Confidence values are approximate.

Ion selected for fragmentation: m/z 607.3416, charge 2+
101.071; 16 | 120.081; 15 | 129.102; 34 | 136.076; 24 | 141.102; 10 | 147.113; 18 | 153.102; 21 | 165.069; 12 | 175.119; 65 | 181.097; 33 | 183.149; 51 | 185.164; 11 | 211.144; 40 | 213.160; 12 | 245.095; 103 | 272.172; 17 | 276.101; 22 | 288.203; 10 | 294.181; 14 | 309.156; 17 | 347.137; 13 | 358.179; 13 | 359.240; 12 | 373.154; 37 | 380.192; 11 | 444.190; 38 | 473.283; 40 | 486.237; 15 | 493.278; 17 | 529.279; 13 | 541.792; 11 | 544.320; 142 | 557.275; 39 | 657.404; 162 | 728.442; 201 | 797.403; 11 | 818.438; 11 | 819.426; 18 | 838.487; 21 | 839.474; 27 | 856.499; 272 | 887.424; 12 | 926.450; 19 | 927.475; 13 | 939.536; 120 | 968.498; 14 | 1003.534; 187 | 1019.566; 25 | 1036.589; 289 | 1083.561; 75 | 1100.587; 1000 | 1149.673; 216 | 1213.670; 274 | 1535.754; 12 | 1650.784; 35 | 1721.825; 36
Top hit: IPM[+15.9949]QAIANALR (confidence 99%)
Elemental formula: C52H92N16O15S
Calculated monoisotopic mass: 1212.6649 Da
Precursor error: +3.1 ppm
Explained intensity: 83%
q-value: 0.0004
Observed mass: 1212.669 Da
Order taken from the database: none
Fragment matches: y10 at 1100.587, y10-CH4SO at 1036.589, prec at 1213.670, y8 at 856.499, y7 at 728.442, y9 at 1003.534, y6 at 657.404, y5 at 544.320, y9-CH4SO at 939.536, int PM[+15.9949] at 245.095, y10-NH3 at 1083.561, y1 at 175.119, a2 at 183.149, b2 at 211.144, y4 at 473.283, b5 at 557.275, int PM[+15.9949]QA at 444.190, int PM[+15.9949]Q at 373.154, y8-NH3 at 839.474, int M[+15.9949]Q at 276.101, b5-CH4SO at 493.278, Q immonium at 101.071, b4 at 486.237, b3-CH4SO at 294.181, b3 at 358.179, a5 at 529.279, int M[+15.9949]QA at 347.137, y3 at 359.240, y2 at 288.203

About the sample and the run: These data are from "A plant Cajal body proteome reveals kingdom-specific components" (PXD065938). In terms of species, the sample is from Nicotiana benthamiana. Sample details: material: leaf nuclear fractions and isolated Cajal bodies; extract: fluorescence-activated sorted nuclei and particles, crosslink reversed; method: label-free, Orbitrap Exploris 480, top20 HCD; pooled peak list. Protease: trypsin. These are deconvoluted peaks, so an ion of higher charge, the precursor included, can appear at its 1+ m/z.